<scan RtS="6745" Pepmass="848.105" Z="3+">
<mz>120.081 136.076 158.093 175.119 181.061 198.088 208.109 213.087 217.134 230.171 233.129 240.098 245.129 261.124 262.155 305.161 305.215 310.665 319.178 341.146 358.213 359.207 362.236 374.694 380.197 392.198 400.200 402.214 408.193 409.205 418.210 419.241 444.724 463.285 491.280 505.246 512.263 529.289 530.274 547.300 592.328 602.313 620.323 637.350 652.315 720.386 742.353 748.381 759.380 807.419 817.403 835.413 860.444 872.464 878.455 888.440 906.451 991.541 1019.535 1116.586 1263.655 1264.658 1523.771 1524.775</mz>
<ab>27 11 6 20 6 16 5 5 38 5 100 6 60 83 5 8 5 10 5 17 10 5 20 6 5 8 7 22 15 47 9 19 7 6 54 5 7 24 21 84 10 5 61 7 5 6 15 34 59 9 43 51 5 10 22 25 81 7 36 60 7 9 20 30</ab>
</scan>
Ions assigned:
ion	m/z
y1+	175.119
y3+	419.241
y4+	547.300
y6+	759.380
y6++	380.197
y7+	872.464
y10+	1263.655
b1+	362.236
b2+	491.280
b3+	620.323
b4+	748.381
b5+	835.413
b6+	906.451
b7+	1019.535
b8+	1116.586
b11+	1523.771
y1-NH3+	158.093
y2-NH3+	305.161
y3-NH3+	402.214
y4-H2O+	529.289
y4-NH3+	530.274
y6-NH3+	742.353
b3-H2O+	602.313
b5-H2O+	817.403
b6-H2O+	888.440
a2+	463.285
a3+	592.328
a4+	720.386
a5+	807.419
a6+	878.455
a7+	991.541
internal PD	213.087
internal FP-CO	217.134
internal PY-CO	233.129
internal FP	245.129
internal PY	261.124
internal PDQ	341.146
internal PFI	358.213
internal FPF	392.198
internal PYF	408.193
internal PYFP	505.246
internal PYFPF	652.315
imm. F	120.081
imm. Y	136.076
tag ion	305.215
y10+ M+1	1264.658
b11+ M+1	1524.775
Interpretation: [+304.2071]-GEEQSAIPYFPFIPDQPFR (prob. 99%)
PTMs: a TMTpro tag on the N-terminus
Theoretical neutral mass: 2541.2865 Da
Backbone bonds with an ion: 15 of 18
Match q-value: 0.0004
Precursor neutral mass: 2541.293 Da

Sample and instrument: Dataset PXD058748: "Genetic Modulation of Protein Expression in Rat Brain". The sample was prepared from Rattus norvegicus. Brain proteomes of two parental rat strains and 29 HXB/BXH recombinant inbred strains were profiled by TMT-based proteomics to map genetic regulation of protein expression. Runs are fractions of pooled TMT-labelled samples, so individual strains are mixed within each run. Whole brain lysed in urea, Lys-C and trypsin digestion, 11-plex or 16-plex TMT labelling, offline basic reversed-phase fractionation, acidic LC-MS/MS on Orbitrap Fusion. Sample details: material: whole brain. Enzyme: trypsin. Precursors were fragmented using HCD; instrument: Orbitrap Fusion.